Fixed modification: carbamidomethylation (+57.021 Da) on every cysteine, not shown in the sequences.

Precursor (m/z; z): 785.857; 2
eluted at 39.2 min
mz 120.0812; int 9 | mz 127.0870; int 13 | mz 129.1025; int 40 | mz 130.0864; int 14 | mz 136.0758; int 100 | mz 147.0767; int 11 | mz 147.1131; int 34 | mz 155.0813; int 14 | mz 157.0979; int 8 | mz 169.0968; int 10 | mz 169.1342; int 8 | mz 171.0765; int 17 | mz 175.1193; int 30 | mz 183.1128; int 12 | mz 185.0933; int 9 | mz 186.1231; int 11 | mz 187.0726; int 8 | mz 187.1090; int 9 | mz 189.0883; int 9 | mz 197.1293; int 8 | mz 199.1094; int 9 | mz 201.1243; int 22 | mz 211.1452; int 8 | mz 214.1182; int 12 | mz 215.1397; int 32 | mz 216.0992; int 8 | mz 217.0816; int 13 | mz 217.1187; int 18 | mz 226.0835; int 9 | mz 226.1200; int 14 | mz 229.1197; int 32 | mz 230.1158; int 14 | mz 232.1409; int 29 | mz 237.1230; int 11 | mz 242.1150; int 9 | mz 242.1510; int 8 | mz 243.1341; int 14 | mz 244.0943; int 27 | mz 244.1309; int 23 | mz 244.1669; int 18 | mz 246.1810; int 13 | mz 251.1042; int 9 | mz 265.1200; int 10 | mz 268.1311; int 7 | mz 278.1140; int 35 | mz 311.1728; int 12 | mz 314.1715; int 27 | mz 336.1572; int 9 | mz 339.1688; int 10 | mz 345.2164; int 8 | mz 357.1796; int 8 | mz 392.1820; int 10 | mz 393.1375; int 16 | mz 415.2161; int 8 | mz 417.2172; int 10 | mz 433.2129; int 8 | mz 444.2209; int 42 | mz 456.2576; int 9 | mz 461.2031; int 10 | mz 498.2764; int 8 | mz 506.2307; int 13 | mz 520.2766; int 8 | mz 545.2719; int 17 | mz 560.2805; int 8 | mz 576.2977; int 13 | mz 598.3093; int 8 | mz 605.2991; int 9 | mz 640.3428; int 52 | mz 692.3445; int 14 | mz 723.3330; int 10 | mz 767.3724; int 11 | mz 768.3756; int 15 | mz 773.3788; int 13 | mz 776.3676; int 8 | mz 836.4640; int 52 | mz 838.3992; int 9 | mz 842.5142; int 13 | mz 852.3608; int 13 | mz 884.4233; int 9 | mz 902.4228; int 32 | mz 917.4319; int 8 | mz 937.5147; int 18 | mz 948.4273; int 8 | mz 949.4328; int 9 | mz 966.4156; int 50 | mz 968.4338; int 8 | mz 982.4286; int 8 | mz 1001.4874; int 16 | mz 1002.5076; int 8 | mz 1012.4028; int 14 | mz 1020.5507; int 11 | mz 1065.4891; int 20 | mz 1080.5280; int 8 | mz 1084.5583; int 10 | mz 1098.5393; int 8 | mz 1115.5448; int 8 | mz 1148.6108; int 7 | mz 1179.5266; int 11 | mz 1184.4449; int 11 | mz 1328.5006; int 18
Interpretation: IDYNVENM[+15.9949]NTDVK (0.99)
Chemical formula: C65H103N17O26S
Calculated monoisotopic mass: 1569.6981 Da
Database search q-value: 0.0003
Protein match: t-SNARE affecting a late Golgi compartment protein 2 (tlg2, A0ABP0DB59)
Precursor neutral mass: 1569.699 Da
Peak annotations: 136.0758 [imm Y], 966.4156 [y8], 129.1025 [y1-H2O], 147.1131 [y1], 229.1197 [b2], 902.4228 [y8-CH4SO], 201.1243 [a2], 1065.4891 [y9], 1001.4874 [y9-CH4SO], 130.0864 [y1-NH3], 773.3788 [y7-CH4SO], 506.2307 [b4], 576.2977 [y5], 246.1810 [y2], 1179.5266 [y10], 723.3330 [y6], 392.1820 [b3], 949.4328 [y8-H2O+i], 605.2991 [b5], 948.4273 [y8-H2O]

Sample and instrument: The sample was prepared from Sporothrix sp. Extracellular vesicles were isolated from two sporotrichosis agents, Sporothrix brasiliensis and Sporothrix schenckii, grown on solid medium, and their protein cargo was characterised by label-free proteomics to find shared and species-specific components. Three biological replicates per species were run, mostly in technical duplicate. The proteins had been digested by trypsin. MS2 spectra: HCD, acquired on Orbitrap Exploris 480.